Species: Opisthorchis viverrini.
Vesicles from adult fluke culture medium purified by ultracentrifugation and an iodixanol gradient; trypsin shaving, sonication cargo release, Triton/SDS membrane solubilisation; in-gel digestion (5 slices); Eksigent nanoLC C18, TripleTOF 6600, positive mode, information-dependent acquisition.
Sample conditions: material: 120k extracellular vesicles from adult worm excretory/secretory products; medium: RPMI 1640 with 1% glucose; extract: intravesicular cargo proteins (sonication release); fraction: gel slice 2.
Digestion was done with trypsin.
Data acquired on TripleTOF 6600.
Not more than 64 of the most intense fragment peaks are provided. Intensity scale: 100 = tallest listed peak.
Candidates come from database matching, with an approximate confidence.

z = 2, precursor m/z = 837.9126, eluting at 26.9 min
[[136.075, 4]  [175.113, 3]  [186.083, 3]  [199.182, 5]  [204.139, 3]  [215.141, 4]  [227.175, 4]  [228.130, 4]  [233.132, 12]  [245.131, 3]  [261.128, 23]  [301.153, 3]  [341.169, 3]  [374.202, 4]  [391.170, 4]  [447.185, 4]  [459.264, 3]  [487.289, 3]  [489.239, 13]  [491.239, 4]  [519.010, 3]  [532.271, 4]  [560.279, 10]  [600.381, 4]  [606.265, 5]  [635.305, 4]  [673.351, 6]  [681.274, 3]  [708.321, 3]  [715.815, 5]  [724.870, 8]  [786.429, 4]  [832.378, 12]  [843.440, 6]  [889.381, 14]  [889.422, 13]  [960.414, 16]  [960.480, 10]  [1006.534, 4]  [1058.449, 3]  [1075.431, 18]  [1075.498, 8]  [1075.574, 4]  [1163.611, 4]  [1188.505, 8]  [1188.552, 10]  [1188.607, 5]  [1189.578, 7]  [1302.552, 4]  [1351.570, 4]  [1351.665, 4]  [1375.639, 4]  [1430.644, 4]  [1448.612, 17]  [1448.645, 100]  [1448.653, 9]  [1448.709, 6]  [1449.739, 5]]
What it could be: {"LLPYLDAGPENTEDK": 0.99}
Modifications: none
Precursor error: -2.5 ppm
Matched intensity: 30%
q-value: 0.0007
Protein's organism: Opisthorchis viverrini
Precursor neutral mass: 1673.811 Da
Order taken from the database: P9-E10, N11-T12, E13-K15
Fragment ions: 136.075 [imm. Y], 199.182 [a2], 227.175 [b2], 374.202 [internal LPY], 391.170 [y3], 487.289 [b4], 600.381 [b5], 606.265 [y5], 715.815 [y13-H2O++], 786.429 [b7], 832.378 [y7], 843.440 [b8], 889.381 [y8], 960.414 [y9], 1058.449 [y10-NH3], 1075.431 [y10], 1188.552 [y11], 1351.570 [y12], 1430.644 [y13-H2O], 1448.653 [y13]